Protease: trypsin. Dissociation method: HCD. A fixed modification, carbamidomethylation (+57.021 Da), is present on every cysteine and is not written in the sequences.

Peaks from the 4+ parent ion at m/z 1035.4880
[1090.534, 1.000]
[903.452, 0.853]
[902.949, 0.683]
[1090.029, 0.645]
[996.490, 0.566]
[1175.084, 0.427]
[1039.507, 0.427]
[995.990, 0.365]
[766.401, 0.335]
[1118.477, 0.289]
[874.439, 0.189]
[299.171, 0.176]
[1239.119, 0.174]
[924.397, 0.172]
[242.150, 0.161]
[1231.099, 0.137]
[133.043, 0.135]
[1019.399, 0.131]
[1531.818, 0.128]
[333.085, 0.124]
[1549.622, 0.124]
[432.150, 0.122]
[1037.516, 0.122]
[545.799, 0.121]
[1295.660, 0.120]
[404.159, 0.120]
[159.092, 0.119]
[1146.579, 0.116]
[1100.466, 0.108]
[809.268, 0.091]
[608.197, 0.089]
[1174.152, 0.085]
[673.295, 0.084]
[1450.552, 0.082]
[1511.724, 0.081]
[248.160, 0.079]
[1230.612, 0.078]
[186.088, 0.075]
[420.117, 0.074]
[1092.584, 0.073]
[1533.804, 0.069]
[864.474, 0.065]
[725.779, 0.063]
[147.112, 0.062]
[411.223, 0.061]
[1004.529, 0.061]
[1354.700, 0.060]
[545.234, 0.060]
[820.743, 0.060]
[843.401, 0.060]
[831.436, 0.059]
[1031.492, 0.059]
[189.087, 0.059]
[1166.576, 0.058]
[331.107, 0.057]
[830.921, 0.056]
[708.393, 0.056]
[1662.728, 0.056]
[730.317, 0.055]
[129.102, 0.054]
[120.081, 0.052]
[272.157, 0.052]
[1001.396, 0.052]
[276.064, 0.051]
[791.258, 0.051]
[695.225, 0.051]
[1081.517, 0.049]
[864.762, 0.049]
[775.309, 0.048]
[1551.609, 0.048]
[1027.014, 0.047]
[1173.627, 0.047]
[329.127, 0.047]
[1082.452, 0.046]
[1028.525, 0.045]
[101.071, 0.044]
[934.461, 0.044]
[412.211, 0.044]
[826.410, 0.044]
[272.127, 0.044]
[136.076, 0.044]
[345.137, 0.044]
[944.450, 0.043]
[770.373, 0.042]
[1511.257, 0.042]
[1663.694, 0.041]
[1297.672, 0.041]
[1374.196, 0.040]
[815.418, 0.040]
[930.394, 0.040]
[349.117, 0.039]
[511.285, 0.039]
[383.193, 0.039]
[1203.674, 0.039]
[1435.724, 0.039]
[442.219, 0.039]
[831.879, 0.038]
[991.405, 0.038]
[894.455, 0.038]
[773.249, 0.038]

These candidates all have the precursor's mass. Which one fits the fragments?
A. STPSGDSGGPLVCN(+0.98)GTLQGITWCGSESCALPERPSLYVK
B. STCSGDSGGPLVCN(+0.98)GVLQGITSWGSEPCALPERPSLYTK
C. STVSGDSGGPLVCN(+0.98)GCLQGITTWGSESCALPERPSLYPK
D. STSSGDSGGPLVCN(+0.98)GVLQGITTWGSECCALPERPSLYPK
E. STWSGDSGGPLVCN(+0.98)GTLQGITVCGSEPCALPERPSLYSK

B, that is, STCSGDSGGPLVCN(+0.98)GVLQGITSWGSEPCALPERPSLYTK.

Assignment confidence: very high, 99%
Peak labels:
imm(Q)	101.07
y1-H2O	129.10
imm(C(cam))	133.04
imm(Y)	136.08
y1	147.11
imm(W)	159.09
internal-QG	186.09
b2	189.09
internal-LQ	242.15
y2	248.16
internal-N(+0.98)GV	272.13
internal-CN(+0.98)	276.06
internal-LQG	299.17
internal-PCA	329.13
b3-H2O	331.11
internal-CN(+0.98)G	333.09
b3	349.12
y3	411.22
internal-CSGD	420.12
y9 2+	545.80
b6	608.20
b7	695.23
y6	708.39
y13 2+	766.40
b9-H2O	791.26
b9	809.27
y22 3+	826.41
y14 2+	830.92
y15 2+	874.44
y16 2+	902.95
y16 2+ isotope	903.45
y17 2+	995.99
y17 2+ isotope	996.49
b11-H2O	1001.40
b11	1019.40
y18 2+	1039.51
y19-NH3 2+	1081.52
y19 2+	1090.03
y19 2+ isotope	1090.53
b12-H2O	1100.47
b12	1118.48
y20 2+	1146.58
y21-NH3 2+	1166.58
y21 2+	1175.08
y10	1203.67
y22-NH3 2+	1230.61
y22 2+	1239.12
y23 2+	1295.66
b15	1450.55
b16	1549.62
b17	1662.73